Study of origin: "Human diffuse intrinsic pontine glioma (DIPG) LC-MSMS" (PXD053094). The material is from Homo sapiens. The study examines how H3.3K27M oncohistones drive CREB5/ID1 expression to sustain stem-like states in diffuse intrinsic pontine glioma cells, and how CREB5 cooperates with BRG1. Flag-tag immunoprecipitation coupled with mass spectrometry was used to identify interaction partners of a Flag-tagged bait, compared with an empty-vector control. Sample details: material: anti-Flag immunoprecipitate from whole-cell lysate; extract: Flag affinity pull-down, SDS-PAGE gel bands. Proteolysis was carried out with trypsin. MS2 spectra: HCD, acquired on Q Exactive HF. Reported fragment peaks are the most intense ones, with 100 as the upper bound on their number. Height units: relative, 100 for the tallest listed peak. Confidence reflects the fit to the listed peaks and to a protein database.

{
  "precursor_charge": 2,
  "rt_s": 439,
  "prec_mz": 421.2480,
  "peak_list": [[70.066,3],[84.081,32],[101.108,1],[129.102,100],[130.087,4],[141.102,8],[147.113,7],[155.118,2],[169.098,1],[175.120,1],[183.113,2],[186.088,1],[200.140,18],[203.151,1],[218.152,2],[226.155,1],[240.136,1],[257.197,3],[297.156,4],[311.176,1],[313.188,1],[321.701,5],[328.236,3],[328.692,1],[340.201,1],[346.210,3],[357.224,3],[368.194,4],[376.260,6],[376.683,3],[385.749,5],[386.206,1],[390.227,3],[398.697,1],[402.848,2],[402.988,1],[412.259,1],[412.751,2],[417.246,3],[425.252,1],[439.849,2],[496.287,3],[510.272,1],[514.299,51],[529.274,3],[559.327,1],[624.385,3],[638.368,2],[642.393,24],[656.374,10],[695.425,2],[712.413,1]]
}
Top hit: (+57.02)-KPAAAAGAK
P(correct): 30%
Next best: K(+57.02)PAAAAGAK, probability 5%
The doubt is over which residue is modified.
Precursor neutral mass: 840.481 Da
Peak assignments under the best match: {"imm(P)": 70.07, "imm(K-NH3)": 84.08, "imm(K)": 101.11, "y(1)-H2O": 129.10, "y(1)-NH3": 130.09, "y(1)": 147.11, "y(2)-H2O": 200.14, "y(2)": 218.15, "b(5)-NH3^2+": 240.14, "y(8)^2+": 328.69, "y(4)": 346.21, "y(5)": 417.25, "b(4)": 425.25, "b(5)": 496.29, "y(7)": 559.33, "y(8)": 656.37}